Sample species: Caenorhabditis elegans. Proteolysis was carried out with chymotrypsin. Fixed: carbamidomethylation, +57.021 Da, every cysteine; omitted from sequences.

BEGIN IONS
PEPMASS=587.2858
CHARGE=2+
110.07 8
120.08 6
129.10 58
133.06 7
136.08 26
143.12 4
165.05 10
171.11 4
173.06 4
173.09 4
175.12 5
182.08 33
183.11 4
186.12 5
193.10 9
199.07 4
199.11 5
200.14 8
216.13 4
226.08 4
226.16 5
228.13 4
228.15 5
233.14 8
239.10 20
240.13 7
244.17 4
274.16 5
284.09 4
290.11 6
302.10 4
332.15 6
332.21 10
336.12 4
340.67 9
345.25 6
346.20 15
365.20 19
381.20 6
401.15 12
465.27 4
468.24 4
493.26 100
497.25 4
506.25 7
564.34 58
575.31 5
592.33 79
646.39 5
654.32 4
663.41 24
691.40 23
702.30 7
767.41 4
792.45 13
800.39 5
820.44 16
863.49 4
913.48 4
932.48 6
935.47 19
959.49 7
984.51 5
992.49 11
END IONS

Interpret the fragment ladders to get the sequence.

The precursor ion at m/z 587.2858 carries charge 2+, so its neutral mass is 1172.557 Da.

b series, N-terminal end first, starting from the mass of a proton (1.007):
b2 228.15: +227.14 = perhaps A + R, or L/I + N, or Q + V (order unknown)
b3 365.20: +137.05 = H
b4 493.26: +128.06 = Q
b5 592.33: +99.07 = V
b6 691.40: +99.07 = V
b7 820.44: +129.04 = E
b8 935.47: +115.03 = D
b9 992.49: +57.02 = G
MH+ - H2O - last b ion: 163.06 = Y

Reading, N- to C-terminus: [227.14]HQVVEDGY (unresolved stretches are given as masses).

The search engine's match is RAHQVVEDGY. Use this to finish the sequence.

227.14 Da is RA, whose residues add up to 227.138.
Its calculated mass is 1172.557 Da, and the precursor gives 1172.557.

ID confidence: secure
What each peak is: 182.08: y1 | 239.10: y2 | 228.15: b2 | 365.20: b3 | 493.26: b4 | 592.33: b5 | 691.40: b6 | 346.20: b6^2 | 820.44: b7 | 935.47: b8 | 468.24: b8^2 | 992.49: b9 | 336.12: y3-H2O | 575.31: b5-NH3 | 465.27: a4 | 564.34: a5 | 663.41: a6 | 792.45: a7 | 173.06: internal DG | 200.14: internal QV-CO | 228.13: internal QV | 284.09: internal EDG-H2O | 302.10: internal EDG | 110.07: immonium H | 136.08: immonium Y